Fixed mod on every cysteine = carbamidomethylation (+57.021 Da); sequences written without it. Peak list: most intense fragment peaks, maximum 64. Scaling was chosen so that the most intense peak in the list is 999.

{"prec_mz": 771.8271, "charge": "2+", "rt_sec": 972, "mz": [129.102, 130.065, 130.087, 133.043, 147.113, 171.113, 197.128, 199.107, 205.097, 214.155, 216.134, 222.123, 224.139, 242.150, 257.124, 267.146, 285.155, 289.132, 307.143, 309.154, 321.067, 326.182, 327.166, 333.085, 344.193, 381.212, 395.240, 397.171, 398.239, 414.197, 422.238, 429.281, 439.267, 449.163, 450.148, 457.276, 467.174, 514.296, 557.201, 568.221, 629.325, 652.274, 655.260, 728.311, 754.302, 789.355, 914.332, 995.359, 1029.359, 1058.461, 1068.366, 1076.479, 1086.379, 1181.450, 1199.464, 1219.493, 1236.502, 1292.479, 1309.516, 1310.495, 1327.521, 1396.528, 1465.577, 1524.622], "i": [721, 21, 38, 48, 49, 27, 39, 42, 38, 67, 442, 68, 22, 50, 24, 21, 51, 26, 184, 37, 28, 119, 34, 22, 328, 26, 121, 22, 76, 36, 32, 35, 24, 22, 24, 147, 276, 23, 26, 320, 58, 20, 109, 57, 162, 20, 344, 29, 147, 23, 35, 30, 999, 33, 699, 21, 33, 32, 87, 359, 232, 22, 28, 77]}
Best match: SKQLGDCWTCCK
How sure: high
Modifications: only the fixed ones
Theoretical neutral mass: 1541.6425 Da
Precursor error: -1.9 ppm
Share of listed intensity explained: 88%
Order not fixed by the main ion series: none
Assignments: {"1086.379": "y8", "129.102": "y1-H2O", "1199.464": "y9", "216.134": "b2", "1310.495": "y10-NH3", "914.332": "y6", "344.193": "b3", "568.221": "y4", "467.174": "y3", "1327.521": "y10", "307.143": "y2", "754.302": "y5", "457.276": "b4", "1029.359": "y7", "326.182": "b3-H2O", "655.260": "y10-H2O²⁺", "1309.516": "y10-H2O", "214.155": "internal-QL-CO", "629.325": "b6", "728.311": "y11²⁺", "242.150": "internal-QL", "147.113": "y1", "133.043": "C(cam) immonium", "199.107": "b2-NH3", "130.087": "y1-NH3", "414.197": "internal-QLGD", "429.281": "a4", "1068.366": "y8-H2O", "327.166": "b3-NH3", "1181.450": "y9-H2O", "1236.502": "b10", "1076.479": "b9", "321.067": "internal-CC", "171.113": "internal-LG", "289.132": "y2-H2O", "450.148": "y3-NH3", "439.267": "b4-H2O", "514.296": "b5", "449.163": "y3-H2O", "333.085": "internal-GDC", "1219.493": "b10-NH3", "789.355": "b7"}

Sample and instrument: In terms of species, the sample is from Sordaria macrospora. The protease here was trypsin.